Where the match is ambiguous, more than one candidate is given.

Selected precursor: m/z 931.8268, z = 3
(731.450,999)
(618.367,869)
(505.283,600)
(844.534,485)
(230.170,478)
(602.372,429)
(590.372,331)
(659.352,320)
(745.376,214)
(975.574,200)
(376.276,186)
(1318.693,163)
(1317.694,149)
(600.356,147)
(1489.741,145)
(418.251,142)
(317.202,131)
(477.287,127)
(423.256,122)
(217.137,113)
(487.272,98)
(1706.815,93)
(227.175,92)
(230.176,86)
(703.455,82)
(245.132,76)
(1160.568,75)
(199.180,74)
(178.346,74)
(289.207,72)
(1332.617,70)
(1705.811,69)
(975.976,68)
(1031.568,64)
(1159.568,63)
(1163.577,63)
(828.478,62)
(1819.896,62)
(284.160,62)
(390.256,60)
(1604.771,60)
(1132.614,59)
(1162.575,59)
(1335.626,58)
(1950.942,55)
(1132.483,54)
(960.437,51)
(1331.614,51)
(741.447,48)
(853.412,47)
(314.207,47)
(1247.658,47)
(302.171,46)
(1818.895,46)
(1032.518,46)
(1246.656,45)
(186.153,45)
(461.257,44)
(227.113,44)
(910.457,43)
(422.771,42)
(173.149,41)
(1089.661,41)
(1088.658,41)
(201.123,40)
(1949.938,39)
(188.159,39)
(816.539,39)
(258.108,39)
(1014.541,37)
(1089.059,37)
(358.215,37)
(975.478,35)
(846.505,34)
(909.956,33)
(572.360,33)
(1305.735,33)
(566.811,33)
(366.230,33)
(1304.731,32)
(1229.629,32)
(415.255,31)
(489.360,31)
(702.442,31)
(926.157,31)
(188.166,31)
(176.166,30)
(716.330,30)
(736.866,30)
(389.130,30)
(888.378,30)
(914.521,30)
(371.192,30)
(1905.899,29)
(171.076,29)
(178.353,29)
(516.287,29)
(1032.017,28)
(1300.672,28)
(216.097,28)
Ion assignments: 376.276 y1, 602.372 y3, 423.256 y5^2+, 1031.568 y7, 516.287 y7^2+, 1132.614 y8, 566.811 y8^2+, 1246.656 y9, 1317.694 y10, 659.352 y10^2+, 1489.741 y12, 745.376 y12^2+, 1604.771 y13, 1705.811 y14, 853.412 y14^2+, 1818.895 y15, 909.956 y15^2+, 1949.938 y16, 975.478 y16^2+, 1032.017 y17^2+, 317.202 b1, 418.251 b2, 505.283 b3, 618.367 b4, 731.450 b5, 844.534 b6, 975.574 b7, 1088.658 b8, 1304.731 b10, 741.447 y4-17, 828.478 y5-17, 1014.541 y7-17, 1229.629 y9-17, 1300.672 y10-17, 736.866 y12-17^2+, 487.272 b3-18, 600.356 b4-18, 289.207 a1, 390.256 a2, 477.287 a3, 590.372 a4, 703.455 a5, 816.539 a6, 926.157 p-17^3+, 199.180 internal II-28, 201.123 internal SI, 216.097 internal NT, 217.137 internal IM-28, 227.175 internal II, 245.132 internal IM, 284.160 internal TSI-18, 302.171 internal TSI, 314.207 internal SII, 358.215 internal IIM, 389.130 internal TDGD, 415.255 internal TSII, 230.170 cleaved tag, 910.457 y15^2+ isotope, 975.976 y16^2+ isotope, 1032.518 y17^2+ isotope, 1089.661 b8 isotope, 1247.658 y9 isotope, 1305.735 b10 isotope, 1318.693 y10 isotope, 1706.815 y14 isotope, 1819.896 y15 isotope, 1950.942 y16 isotope
Best candidate: (tmt)-STSIIIMLTDGDANTGESRPEK(tmt)
Confidence: 0.99
Formula: C112[13C]8H203N29[15N]2O42S; Calculated monoisotopic mass: 2792.4632 Da; Backbone bonds with an ion: 17 of 21; From protein: Inter-alpha-trypsin inhibitor heavy chain H3 (Itih3, Q61704); Protein positions: 386-407; Taxon: Mus musculus; Neutral mass: 2792.459 Da; Order taken from the database: G11-D12, G16-E17, S18-R19, P20-E21

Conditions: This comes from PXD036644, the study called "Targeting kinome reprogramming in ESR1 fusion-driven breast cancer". Species listed for the study: Homo sapiens and Mus musculus. Experimental condition: material: patient-derived xenograft tumor; clinical group: ER-positive breast cancer; fraction: 05. Protein digestion was performed with trypsin. Instrument = LTQ Orbitrap; fragmentation = HCD.